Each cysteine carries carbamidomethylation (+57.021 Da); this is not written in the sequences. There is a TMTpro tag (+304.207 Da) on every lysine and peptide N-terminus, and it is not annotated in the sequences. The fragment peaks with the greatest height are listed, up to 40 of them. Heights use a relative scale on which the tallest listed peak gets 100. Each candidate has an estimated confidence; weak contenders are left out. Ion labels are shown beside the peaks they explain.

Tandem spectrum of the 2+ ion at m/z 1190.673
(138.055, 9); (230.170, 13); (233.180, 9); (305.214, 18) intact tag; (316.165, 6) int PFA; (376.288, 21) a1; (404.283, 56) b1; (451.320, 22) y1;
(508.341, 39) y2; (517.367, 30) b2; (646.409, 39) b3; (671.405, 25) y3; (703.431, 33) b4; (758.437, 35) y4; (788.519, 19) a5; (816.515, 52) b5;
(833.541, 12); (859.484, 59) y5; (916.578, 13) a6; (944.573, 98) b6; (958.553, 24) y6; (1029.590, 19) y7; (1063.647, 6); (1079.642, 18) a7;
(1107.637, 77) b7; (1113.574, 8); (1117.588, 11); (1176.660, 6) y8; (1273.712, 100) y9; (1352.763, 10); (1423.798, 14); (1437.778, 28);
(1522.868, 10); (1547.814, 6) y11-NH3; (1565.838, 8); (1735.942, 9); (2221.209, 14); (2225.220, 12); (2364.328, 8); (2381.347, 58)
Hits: {"VLEGLQYPFAVTSYGK": "secure"}
PTMs: only the fixed ones
Cleavages seen: 15 of 15
Neutral mass: 2379.331 Da
Residues the ladder does not order: none

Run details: Source species: Rattus norvegicus. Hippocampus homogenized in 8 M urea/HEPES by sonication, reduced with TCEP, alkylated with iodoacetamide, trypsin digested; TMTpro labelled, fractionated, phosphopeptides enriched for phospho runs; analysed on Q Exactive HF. Conditions of this sample: material: hippocampus; time: aged (70 weeks old at start); tmt mix: ethanol gavage and water gavage rats; fraction: 18. The peptides come from proteins digested with trypsin. Mass spectrometer: Q Exactive HF.